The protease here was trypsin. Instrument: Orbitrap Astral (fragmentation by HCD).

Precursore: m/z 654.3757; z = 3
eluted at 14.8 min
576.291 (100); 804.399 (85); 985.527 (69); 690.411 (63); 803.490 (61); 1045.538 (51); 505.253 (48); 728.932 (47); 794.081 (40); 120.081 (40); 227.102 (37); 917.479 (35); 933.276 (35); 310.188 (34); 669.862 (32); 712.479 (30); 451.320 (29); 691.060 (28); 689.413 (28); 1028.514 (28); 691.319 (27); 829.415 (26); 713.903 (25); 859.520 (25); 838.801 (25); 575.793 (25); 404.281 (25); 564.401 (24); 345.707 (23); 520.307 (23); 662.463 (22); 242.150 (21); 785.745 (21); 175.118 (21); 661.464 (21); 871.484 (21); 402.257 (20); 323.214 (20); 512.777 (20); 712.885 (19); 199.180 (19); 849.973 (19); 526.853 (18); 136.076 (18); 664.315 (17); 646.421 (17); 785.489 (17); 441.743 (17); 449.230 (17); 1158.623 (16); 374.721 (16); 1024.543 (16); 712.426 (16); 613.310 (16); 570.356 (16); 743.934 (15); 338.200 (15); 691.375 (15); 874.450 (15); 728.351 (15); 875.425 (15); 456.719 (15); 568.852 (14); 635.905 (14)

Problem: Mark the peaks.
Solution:
576.291 → y5+
804.399 → y7+
690.411 → b4+
803.490 → b5+
1045.538 → y9+
505.253 → y4+
917.479 → y8+
1028.514 → y9-NH3+
691.319 → y6+
520.307 → b2+
175.118 → y1+
785.489 → b5-H2O+
1158.623 → y10+

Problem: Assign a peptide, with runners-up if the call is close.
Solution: (+304.21)-NTVALLQLLDAGC(+57.02)LR (0.99)

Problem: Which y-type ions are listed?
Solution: y1, y4, y5, y6, y7, y8, y9 and y10.

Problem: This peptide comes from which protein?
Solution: Leucine-rich repeat-containing protein 14 (LRRC14, Q15048), residues 209 to 223.

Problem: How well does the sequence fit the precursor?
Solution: Against the calculated m/z of 654.3773, the error is -2.4 ppm.